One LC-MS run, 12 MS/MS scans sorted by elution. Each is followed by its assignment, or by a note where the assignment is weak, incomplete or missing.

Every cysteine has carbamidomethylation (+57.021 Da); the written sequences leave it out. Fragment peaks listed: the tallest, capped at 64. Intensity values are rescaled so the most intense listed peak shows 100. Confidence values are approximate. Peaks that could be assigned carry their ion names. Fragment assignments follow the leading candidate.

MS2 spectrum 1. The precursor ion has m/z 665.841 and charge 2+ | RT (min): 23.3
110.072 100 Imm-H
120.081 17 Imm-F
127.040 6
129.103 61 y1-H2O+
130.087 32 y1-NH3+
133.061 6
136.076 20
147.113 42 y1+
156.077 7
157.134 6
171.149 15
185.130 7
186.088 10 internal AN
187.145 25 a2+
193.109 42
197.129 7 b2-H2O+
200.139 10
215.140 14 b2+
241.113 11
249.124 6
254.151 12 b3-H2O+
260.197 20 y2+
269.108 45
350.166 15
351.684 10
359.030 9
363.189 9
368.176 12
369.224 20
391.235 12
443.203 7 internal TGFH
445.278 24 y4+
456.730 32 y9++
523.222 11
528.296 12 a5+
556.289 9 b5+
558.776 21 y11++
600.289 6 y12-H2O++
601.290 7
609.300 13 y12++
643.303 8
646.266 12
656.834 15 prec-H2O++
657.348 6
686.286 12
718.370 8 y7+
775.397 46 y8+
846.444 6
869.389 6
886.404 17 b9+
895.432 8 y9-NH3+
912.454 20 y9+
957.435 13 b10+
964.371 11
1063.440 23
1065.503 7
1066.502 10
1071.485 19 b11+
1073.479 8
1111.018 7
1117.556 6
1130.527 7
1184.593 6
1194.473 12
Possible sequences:
- ITGFHGSADANLK (secure)
Observed mass: 1329.667 Da; Residues whose order the peaks leave open: G3-F4, S7-D9

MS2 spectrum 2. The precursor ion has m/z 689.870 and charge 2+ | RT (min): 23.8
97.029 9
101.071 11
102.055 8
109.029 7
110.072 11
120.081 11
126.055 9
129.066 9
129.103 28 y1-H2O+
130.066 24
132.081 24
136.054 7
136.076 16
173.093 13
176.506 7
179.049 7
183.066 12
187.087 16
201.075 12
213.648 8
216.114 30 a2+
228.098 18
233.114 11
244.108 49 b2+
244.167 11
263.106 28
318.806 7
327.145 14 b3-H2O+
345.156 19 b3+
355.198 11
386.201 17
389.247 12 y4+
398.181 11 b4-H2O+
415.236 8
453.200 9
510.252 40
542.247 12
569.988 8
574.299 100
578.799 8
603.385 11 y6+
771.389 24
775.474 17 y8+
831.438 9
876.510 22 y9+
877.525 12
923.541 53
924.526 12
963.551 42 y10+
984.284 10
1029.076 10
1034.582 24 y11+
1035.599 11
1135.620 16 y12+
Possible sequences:
- GWTASTTATIGGKK (secure)
Observed mass: 1377.725 Da; Residues whose order the peaks leave open: G1-W2, T7-A8, T9-I10, G11-K14

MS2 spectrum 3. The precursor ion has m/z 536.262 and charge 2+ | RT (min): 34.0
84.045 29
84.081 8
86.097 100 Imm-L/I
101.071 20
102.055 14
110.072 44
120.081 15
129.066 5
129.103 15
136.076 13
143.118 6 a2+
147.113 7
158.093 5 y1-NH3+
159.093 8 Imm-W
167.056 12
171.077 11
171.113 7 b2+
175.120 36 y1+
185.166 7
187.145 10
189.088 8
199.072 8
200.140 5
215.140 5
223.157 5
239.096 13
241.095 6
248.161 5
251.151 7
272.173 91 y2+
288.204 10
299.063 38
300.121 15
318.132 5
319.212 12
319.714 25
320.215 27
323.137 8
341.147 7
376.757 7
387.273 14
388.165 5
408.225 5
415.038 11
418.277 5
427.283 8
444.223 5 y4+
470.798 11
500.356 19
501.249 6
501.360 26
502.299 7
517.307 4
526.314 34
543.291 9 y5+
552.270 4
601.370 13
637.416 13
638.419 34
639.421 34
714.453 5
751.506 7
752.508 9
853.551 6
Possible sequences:
- LGDGWVGDPR (secure)
Observed mass: 1070.509 Da; Residues whose order the peaks leave open: L1-G2, D3-W5, G7-D8

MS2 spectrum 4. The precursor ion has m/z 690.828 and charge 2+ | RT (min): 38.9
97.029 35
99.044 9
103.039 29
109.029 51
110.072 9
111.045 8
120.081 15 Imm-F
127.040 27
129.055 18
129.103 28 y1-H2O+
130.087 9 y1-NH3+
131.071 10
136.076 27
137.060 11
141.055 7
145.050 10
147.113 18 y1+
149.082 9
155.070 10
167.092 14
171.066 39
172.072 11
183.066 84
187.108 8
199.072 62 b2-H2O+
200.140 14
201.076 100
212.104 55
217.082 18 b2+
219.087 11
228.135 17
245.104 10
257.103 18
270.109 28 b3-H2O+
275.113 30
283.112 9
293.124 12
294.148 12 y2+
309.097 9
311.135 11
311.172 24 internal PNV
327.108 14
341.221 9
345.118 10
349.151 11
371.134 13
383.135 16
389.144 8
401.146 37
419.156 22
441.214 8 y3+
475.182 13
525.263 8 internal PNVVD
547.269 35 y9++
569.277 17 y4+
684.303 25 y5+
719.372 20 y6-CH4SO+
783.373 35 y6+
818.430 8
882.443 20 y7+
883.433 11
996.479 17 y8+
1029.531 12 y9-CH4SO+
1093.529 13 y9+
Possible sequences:
- DTAPNVVDQFM[+15.9949]K (secure)
Observed mass: 1379.641 Da; Residues whose order the peaks leave open: D1-T2

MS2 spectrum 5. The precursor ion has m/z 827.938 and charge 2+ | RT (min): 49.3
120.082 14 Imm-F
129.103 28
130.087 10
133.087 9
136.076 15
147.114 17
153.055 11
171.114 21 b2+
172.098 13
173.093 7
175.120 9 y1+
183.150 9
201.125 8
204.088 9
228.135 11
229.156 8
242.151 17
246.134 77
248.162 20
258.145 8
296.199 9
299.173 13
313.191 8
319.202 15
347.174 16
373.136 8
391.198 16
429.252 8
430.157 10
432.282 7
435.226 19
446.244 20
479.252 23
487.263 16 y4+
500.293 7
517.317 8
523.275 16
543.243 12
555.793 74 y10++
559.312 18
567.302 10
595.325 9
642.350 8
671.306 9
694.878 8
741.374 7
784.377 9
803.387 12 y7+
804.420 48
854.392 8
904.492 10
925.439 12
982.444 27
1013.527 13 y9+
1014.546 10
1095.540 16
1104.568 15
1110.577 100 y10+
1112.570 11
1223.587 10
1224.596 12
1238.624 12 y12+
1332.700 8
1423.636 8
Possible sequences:
- VAVFGAPPIGCVPSQR (probable)
Observed mass: 1653.861 Da; Residues whose order the peaks leave open: V1-A2, V3-F4, G5-A6, P8-I9, G10-V12, P13-Q15

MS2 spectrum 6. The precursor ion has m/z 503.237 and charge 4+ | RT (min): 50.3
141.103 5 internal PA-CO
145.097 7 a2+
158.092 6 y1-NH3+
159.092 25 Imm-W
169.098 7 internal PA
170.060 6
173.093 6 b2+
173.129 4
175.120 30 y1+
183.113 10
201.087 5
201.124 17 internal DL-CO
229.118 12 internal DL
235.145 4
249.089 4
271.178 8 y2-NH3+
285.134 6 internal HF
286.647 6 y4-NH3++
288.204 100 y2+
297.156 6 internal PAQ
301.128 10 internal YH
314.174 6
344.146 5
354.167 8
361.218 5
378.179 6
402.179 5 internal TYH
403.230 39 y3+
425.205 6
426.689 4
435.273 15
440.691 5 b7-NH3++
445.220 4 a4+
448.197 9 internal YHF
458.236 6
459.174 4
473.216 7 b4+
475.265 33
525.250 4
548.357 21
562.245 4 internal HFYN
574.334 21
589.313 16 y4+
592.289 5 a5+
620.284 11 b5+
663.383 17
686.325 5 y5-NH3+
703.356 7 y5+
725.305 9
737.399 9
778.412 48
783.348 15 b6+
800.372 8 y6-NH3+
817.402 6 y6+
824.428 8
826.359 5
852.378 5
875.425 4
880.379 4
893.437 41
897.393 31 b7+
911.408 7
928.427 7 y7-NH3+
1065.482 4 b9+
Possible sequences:
- ATYHFYNPAQNNWDLR (secure)
Observed mass: 2008.919 Da; Residues whose order the peaks leave open: A1-T2, Y3-H4, P8-A9

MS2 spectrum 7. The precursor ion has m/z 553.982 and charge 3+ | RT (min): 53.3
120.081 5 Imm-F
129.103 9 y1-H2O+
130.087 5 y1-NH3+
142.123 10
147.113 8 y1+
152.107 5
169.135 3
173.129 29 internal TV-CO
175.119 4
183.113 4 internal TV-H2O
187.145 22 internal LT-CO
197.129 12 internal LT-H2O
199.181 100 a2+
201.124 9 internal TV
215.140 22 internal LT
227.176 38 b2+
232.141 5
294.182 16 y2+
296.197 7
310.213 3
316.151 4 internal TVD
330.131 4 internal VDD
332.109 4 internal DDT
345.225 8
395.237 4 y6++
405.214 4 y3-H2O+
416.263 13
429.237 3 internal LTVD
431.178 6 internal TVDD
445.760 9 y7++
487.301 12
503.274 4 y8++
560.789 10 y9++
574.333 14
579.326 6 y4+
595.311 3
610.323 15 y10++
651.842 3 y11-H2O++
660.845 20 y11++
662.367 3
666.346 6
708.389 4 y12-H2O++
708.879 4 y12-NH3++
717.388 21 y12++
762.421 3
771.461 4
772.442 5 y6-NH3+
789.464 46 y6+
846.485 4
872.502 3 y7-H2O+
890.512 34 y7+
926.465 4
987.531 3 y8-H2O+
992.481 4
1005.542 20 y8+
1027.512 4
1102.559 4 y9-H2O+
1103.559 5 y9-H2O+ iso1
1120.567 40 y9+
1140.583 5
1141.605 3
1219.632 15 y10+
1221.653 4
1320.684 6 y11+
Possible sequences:
- IILTVDDTPIREFK (secure)
Observed mass: 1658.924 Da; Residues whose order the peaks leave open: P9-I10, R11-E12

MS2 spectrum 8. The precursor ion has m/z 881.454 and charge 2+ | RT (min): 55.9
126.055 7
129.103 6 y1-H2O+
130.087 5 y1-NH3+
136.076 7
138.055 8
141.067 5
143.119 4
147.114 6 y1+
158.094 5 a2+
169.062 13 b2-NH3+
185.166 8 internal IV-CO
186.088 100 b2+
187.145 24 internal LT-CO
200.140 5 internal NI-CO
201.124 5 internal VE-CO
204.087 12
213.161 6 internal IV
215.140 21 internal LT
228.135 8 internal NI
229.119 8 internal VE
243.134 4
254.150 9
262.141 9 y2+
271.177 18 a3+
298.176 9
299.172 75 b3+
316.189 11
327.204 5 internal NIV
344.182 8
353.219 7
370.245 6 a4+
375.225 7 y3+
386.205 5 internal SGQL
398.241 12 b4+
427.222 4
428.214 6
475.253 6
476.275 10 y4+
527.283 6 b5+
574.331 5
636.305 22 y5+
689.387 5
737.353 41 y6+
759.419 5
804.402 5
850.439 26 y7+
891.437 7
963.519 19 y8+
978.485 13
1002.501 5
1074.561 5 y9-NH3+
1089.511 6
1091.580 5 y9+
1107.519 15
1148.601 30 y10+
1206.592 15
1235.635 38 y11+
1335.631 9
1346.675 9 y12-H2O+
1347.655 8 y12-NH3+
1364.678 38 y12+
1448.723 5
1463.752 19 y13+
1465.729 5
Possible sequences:
- ANIVESGQLLTCTLDK (secure)
Observed mass: 1760.893 Da; Residues whose order the peaks leave open: A1-N2

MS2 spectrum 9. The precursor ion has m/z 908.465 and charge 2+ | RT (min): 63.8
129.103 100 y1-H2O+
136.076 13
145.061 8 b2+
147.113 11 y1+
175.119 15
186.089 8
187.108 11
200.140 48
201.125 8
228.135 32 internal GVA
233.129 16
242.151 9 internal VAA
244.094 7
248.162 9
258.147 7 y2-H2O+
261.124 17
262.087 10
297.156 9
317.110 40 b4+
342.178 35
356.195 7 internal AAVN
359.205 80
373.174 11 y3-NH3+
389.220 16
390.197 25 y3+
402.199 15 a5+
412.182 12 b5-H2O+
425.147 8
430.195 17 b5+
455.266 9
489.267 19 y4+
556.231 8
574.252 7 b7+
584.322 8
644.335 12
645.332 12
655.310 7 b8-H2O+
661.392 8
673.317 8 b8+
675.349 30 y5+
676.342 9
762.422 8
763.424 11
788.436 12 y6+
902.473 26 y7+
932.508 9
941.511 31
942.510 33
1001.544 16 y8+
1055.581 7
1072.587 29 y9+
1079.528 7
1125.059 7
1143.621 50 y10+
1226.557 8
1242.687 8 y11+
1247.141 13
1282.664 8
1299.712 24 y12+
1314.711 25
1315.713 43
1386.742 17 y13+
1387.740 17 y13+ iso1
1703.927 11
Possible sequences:
- SGGDLSGVAAVNLWVNEK (secure)
Observed mass: 1814.915 Da; Residues whose order the peaks leave open: S1-G2, G3-D4, N16-E17

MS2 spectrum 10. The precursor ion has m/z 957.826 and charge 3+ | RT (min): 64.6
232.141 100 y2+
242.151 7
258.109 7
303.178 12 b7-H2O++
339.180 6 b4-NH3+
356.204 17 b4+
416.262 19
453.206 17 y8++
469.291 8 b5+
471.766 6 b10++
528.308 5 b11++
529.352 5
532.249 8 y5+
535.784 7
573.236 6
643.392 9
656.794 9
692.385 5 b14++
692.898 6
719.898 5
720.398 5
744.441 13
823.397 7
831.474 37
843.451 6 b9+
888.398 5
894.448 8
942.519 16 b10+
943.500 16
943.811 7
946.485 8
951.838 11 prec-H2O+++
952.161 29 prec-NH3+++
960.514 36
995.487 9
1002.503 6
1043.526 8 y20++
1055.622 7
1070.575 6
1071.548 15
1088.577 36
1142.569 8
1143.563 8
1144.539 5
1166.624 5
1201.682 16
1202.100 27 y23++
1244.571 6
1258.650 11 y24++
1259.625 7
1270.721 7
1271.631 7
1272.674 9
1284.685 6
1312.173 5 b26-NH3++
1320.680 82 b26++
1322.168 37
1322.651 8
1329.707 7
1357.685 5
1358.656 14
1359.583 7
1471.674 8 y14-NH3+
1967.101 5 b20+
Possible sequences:
- AAGRLPGYGVITNIINGGLECGRGQDGR (probable)
Observed mass: 2870.456 Da; Residues whose order the peaks leave open: A1-R4, P6-Y8, T12-I14, I15-E20, C21-R23, G24-D26, G27-R28

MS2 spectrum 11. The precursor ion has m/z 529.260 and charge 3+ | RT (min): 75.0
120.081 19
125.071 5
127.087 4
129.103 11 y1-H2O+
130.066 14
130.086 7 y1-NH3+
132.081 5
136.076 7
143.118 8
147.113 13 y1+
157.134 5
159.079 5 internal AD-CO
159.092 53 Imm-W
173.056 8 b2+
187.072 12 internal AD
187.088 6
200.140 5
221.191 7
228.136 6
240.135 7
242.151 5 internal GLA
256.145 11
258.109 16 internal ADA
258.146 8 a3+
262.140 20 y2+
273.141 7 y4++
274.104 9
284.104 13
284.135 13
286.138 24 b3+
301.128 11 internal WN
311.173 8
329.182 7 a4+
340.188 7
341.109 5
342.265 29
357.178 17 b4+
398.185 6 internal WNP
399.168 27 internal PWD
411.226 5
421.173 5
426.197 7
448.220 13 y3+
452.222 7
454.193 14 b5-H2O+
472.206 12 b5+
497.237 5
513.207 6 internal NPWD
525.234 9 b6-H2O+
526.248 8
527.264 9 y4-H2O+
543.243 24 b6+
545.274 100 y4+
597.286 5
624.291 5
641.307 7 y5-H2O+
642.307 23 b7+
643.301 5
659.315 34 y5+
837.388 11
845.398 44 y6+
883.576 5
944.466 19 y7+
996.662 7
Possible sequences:
- DGLADAVVWNPWDK (secure)
Observed mass: 1584.758 Da; Residues whose order the peaks leave open: D1-G2

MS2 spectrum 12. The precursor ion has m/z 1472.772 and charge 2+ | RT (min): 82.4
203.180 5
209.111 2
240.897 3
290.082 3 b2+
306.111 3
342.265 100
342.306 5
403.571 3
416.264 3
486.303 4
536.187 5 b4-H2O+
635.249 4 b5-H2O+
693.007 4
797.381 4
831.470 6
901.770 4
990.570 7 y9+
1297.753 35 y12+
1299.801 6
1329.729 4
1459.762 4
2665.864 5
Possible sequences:
- CEYTVWPGLLSNAGVPPLPTTGFVLQK (uncertain)
Observed mass: 2943.529 Da

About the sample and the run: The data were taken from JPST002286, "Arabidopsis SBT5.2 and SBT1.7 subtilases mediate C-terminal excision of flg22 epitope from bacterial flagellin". The study sought Arabidopsis apoplastic proteases that cleave bacterial flagellin at the C-terminus of the flg22 epitope. Proteins secreted into submerged culture medium were separated by native two-dimensional electrophoresis, active gel pieces were found with a fluorescence-quenching substrate and identified by in-gel digestion proteomics. Flagellin digests made with medium from wild-type and subtilase mutant plants were compared, and the leaf apoplast proteome was compared with the submerged culture medium proteome. Conditions of this sample: organism: Arabidopsis thaliana; strain: Columbia; material: submerged culture medium; genotype: wild type; medium: B5 liquid medium with 1% sucrose; extract: Lys-C/trypsin digest. Proteolysis: trypsin. The measurements used Q Exactive as the mass spectrometer and HCD for fragmentation.